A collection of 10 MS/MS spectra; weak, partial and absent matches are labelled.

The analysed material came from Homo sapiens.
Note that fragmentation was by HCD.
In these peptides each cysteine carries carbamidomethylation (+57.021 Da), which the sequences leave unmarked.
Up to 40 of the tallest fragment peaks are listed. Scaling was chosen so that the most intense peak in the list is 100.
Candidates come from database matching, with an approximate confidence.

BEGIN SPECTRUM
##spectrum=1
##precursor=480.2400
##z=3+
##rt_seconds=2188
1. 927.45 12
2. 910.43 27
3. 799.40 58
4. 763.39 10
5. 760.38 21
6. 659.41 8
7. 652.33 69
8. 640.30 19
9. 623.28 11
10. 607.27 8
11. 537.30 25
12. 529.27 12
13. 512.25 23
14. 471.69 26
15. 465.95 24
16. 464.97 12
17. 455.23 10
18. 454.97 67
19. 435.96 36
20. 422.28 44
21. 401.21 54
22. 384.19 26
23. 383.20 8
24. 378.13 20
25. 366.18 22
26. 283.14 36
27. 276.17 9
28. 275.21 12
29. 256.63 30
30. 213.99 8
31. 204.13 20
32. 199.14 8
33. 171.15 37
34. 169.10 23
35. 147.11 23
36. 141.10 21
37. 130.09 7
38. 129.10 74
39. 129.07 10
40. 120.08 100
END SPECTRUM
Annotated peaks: y(1) +K 147.11, y(2) +K 275.21, y(3) +F 422.28, y(4) +D 537.30, y(5) +D 652.33, y(6) +F 799.40, y(7) +Q 927.45, b(2) +PA 169.10, b(3) +N 283.14, b(4) +T 384.19, b(5) +Q 512.25, b(6) +Q 640.30, y(1)-H2O 129.10, y(1)-NH3 130.09, y(7)-NH3 910.43, y(7)-H2O++ 455.23, b(4)-H2O 366.18, b(6)-NH3 623.28, a(2) 141.10, internal FK 276.17, internal FDD 378.13, immonium F 120.08
Peptide: PANTQQFDDFKK (99%)
Elemental formula: C64H95N17O21
Monoisotopic mass: 1437.6888 Da
Explained intensity: 63%

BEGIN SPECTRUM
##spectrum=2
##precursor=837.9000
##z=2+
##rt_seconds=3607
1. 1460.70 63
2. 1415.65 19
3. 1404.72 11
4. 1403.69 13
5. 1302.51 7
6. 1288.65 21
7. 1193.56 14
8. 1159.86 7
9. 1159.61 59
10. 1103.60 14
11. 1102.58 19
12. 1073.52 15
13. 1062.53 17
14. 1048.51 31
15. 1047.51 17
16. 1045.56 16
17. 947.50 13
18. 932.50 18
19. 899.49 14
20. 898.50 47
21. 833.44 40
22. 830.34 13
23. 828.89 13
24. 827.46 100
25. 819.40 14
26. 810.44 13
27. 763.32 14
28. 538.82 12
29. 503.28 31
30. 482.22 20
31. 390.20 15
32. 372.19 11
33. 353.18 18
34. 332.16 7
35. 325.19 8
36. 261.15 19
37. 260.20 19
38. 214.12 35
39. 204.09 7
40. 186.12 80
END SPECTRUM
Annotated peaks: y(2) +NK 261.15, y(3) +E 390.20, y(4) +L 503.28, y(7) +PNI 827.46, y(8) +A 898.50, y(9) +F 1045.56, y(10) +G 1102.58, y(11) +G 1159.61, y(12) +E 1288.65, y(13) +D 1403.69, y(14) +G 1460.70, b(2) +NV 214.12, y(3)-H2O 372.19, y(7)-NH3 810.44, b(9)-NH3 830.34, a(2) 186.12, prec-NH3++ 828.89, internal PNI 325.19
Peptide: NVGDEGGFAPNILENK isolated at M+1 (80%); N[+0.9840]VGDEGGFAPNILENK (10%)

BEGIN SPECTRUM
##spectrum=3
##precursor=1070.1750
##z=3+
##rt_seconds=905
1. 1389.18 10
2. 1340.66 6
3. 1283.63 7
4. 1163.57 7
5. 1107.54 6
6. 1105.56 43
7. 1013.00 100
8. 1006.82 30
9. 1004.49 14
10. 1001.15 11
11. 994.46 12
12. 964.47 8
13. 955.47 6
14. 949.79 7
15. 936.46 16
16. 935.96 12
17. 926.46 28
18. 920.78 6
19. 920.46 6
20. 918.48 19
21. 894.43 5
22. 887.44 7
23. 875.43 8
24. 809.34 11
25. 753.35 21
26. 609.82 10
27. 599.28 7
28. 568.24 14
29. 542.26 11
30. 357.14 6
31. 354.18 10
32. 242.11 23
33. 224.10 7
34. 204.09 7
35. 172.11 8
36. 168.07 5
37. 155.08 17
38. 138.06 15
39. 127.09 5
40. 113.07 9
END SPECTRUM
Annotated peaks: y(10) 918.48, y(13)++ +SGR 609.82, y(19)++ 887.44, y(20)++ +P 935.96, y(21)++ +G 964.47, y(22)++ +P 1013.00, y(24)++ +GK 1105.56, y(28)++ 1283.63, y(30)++ +GG 1340.66, y(31)++ +P 1389.18, y(34)+++ +PGS 1006.82, y(21)-H2O++ 955.47, y(22)-NH3++ 1004.49, b(2)-CH4SO 224.10, internal PG-CO 127.09, internal PG 155.08, internal PGS 242.11, internal PGSD 357.14, internal PGSDGK 542.26, y(20)++ isotope 936.46
Peptide: [+43.0058]-M[+15.9949]PGSPGGPGSDGKPGPPGSQGESGRPGPPGPSGPR (90%)
Elemental formula: C132H206N44O48S
Monoisotopic mass: 3207.4752 Da
Explained intensity: 64%

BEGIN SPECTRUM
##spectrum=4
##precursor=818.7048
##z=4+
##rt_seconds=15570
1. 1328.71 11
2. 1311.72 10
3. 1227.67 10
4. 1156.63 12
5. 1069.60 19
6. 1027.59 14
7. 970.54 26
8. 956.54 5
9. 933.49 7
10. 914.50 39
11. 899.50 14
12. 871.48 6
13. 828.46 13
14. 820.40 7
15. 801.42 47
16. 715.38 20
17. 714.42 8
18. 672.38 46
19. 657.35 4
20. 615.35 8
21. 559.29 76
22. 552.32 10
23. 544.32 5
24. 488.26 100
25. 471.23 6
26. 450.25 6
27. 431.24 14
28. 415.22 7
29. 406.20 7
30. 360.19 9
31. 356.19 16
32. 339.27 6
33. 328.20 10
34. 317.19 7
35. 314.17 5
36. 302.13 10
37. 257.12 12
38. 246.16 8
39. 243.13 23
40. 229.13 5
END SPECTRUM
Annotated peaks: y(2) +AR 246.16, y(3) +A 317.19, y(4) +N 431.24, y(5) +G 488.26, y(6) +A 559.29, y(7) +L 672.38, y(8) +E 801.42, y(9) +L 914.50, y(10) +I 1027.59, y(11) +E 1156.63, y(12) +A 1227.67, y(13) +T 1328.71, y(2)-NH3 229.13, y(5)-NH3 471.23, internal LE 243.13, internal NAA 257.12, internal TAE 302.13, internal PVY 360.19, internal LEY 406.20, internal LTAE 415.22, internal PVYLAA 615.35
Peptide: AERVGAGAPVYLAAVLEYLTAEILELAGNAAR (90%)
Elemental formula: C147H239N39O45
Monoisotopic mass: 3270.7612 Da
Explained intensity: 70%

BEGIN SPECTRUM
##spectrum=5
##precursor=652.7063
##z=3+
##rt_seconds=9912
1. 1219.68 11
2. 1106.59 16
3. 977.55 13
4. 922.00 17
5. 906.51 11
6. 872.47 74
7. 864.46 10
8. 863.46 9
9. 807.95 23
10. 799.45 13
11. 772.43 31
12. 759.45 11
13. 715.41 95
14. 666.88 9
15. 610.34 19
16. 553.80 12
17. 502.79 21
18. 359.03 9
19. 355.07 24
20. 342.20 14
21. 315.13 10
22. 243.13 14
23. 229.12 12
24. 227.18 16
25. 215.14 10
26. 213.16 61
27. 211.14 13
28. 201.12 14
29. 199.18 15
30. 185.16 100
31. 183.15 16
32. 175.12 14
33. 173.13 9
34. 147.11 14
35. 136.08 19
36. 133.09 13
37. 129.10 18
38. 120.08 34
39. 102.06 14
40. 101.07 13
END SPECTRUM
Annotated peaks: y(1) +R 175.12, y(7) 759.45, y(8) +F 906.51, y(9) +A 977.55, y(10) +E 1106.59, y(10)++ 553.80, y(11) +L 1219.68, y(11)++ 610.34, y(12)++ +I 666.88, y(13)++ +P 715.41, y(14)++ +N 772.43, y(15)++ +A 807.95, y(16)++ +E 872.47, b(2) +VL 213.16, b(3) +E 342.20, y(16)-H2O++ 863.46, a(2) 185.16, internal PI-CO 183.15, internal IL-CO 199.18, internal PI 211.14, internal TI 215.14, internal IL 227.18, internal LE 243.13, internal EAN 315.13, immonium E 102.06, immonium F 120.08
Peptide: VLEANPILEAFGNAKTIR (99%)
Elemental formula: C88H146N24O26
Monoisotopic mass: 1955.0840 Da
Explained intensity: 76%

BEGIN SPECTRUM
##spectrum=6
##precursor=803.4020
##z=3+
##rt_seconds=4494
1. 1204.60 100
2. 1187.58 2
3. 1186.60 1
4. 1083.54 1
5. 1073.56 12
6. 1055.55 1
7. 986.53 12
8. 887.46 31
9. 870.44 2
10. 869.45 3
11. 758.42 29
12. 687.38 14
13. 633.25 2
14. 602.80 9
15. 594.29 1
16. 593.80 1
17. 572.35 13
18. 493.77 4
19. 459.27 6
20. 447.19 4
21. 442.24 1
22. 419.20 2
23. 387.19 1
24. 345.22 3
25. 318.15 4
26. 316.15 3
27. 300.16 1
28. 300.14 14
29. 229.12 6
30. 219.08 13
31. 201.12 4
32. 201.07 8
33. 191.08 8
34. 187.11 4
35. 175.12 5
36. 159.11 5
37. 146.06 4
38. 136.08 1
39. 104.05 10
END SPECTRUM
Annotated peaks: y(1) +R 175.12, y(3) +GL 345.22, y(4) +N 459.27, y(5) +I 572.35, y(6) +D 687.38, y(7) +A 758.42, y(8) +E 887.46, y(9) +V 986.53, y(9)++ 493.77, y(10) +S 1073.56, y(4)-NH3 442.24, y(8)-H2O 869.45, y(10)-H2O 1055.55, prec++ 1204.60, internal VEA 300.16, internal SVE 316.15, internal SVEA 387.19, immonium Y 136.08
Peptide: KYEN[+0.9840]ELCLRQSVEADINGLR (50%); KYENELCLRQ[+0.9840]SVEADINGLR (30%)

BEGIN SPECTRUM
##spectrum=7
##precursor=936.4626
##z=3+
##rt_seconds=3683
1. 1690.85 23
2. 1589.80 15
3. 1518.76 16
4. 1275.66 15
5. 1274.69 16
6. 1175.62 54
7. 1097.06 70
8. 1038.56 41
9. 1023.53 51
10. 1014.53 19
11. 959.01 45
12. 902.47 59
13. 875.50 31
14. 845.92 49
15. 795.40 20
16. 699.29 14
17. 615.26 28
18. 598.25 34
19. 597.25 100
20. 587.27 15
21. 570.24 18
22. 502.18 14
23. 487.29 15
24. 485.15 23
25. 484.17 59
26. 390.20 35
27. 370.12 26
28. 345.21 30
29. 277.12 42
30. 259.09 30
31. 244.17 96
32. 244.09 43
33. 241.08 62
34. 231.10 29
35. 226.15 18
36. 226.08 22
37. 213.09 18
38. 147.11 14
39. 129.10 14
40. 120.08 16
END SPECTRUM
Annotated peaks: y(1) +K 147.11, y(2) +P 244.17, y(3) +T 345.21, y(5) +AA 487.29, y(8) +FLQ 875.50, y(9) +Y 1038.56, y(10) +H 1175.62, y(11) +V 1274.69, y(13) +DE 1518.76, y(14) +A 1589.80, y(14)++ 795.40, y(15) +T 1690.85, y(15)++ 845.92, y(16)++ +I 902.47, y(17)++ +I 959.01, y(18)++ +E 1023.53, y(19)++ +F 1097.06, b(2) +EE 259.09, b(4) +EN 502.18, b(5) +L 615.26, y(1)-H2O 129.10, y(2)-H2O 226.15, y(18)-H2O++ 1014.53, b(2)-H2O 241.08, b(3)-H2O 370.12, b(4)-H2O 484.17, b(4)-NH3 485.15, b(5)-H2O 597.25, a(2) 231.10, a(5) 587.27, internal EN-H2O 226.08, internal EN 244.09, internal FE 277.12, internal LFE 390.20, immonium F 120.08
Peptide: EEENLFEIITADEVHYFLQAATPK (99%)
Elemental formula: C128H191N29O42
Monoisotopic mass: 2806.3701 Da
Explained intensity: 93%

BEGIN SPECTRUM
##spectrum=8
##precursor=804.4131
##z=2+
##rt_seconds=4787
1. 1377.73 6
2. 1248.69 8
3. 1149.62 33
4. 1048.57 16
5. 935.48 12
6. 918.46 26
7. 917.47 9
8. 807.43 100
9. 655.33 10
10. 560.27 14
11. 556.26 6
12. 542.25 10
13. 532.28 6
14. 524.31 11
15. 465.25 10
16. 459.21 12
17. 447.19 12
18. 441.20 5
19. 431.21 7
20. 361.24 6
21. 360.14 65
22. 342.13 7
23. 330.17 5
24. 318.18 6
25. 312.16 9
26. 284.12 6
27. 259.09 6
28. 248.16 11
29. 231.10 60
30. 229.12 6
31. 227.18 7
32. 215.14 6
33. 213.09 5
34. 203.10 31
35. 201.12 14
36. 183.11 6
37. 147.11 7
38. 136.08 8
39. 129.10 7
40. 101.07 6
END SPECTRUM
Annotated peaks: y(1) +K 147.11, y(2) +T 248.16, y(3) +I 361.24, y(4) +Y 524.31, y(7) +PGE 807.43, y(8) +Q 935.48, y(9) +L 1048.57, y(10) +T 1149.62, y(11) +V 1248.69, y(12) +E 1377.73, b(2) +TQ[+0.9840] 231.10, b(3) +E 360.14, b(4) +V 459.21, y(1)-H2O 129.10, y(8)-H2O 917.47, y(8)-NH3 918.46, b(2)-H2O 213.09, b(3)-H2O 342.13, b(4)-H2O 441.20, b(5)-H2O 542.25, b(6)-H2O 655.33, a(2) 203.10, a(4) 431.21, internal VT-H2O 183.11, internal VT 201.12, internal TL 215.14, internal EV 229.12, internal Q[+0.9840]E 259.09, internal PGE 284.12, internal EVT-H2O 312.16, internal EVT 330.17, internal PGEY 447.19, internal PGEYI 560.27, immonium Q 101.07, immonium Y 136.08
Peptide: TQ[+0.9840]EVTLQPGEYITK (99%)
Elemental formula: C71H114N16O26
Monoisotopic mass: 1606.8090 Da
Explained intensity: 94%

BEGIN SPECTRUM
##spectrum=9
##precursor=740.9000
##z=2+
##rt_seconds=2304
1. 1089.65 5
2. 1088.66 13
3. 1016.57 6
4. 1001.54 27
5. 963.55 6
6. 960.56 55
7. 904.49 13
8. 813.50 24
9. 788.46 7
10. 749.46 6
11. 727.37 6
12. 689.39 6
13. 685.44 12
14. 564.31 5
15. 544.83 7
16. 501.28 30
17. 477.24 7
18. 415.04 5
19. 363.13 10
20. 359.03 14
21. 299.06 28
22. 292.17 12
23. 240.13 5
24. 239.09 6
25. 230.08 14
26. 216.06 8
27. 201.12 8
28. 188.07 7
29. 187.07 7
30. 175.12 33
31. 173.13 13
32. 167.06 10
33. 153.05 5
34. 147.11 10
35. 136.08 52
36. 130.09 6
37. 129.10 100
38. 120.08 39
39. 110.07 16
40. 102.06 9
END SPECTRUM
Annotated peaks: y(1) +R 175.12, y(6) 685.44, y(7) +Q 813.50, y(8) +F 960.56, y(9) +K 1088.66, y(9)++ 544.83, b(2) +[+43.0058]-GE 230.08, immonium E 102.06, immonium F 120.08, immonium Y 136.08
Peptide: [+43.0058]-GEYKFQNALLVR (99%)
Elemental formula: C67H105N19O19
Monoisotopic mass: 1479.7834 Da
Explained intensity: 39%

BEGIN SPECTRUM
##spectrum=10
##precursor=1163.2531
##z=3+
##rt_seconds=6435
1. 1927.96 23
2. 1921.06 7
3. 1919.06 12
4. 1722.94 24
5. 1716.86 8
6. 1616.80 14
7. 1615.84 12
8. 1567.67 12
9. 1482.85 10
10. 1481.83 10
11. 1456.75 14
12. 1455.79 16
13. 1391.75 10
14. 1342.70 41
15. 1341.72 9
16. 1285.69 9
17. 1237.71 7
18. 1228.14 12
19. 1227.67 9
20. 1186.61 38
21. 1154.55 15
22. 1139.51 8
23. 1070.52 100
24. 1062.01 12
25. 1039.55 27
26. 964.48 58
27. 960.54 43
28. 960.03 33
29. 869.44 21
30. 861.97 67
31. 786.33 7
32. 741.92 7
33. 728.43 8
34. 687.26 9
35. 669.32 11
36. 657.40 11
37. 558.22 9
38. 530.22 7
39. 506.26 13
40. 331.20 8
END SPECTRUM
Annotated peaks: y(4) 506.26, y(5) +Y 669.32, y(7) +SL 869.44, y(9) +GL 1039.55, y(10) +F 1186.61, y(11) +V 1285.69, y(12) +G 1342.70, y(13) +L 1455.79, y(15) +TC 1716.86, y(17) +PN 1927.96, y(17)++ 964.48, y(19)++ +PD 1070.52, y(19)-NH3++ 1062.01, y(21)-NH3++ 1154.55
Peptide: [+42.0106]-NRRRHTGSRANPDPNTCLGVFGLSLYTTER (90%)
Elemental formula: C146H235N51O47S
Monoisotopic mass: 3486.7287 Da
Explained intensity: 51%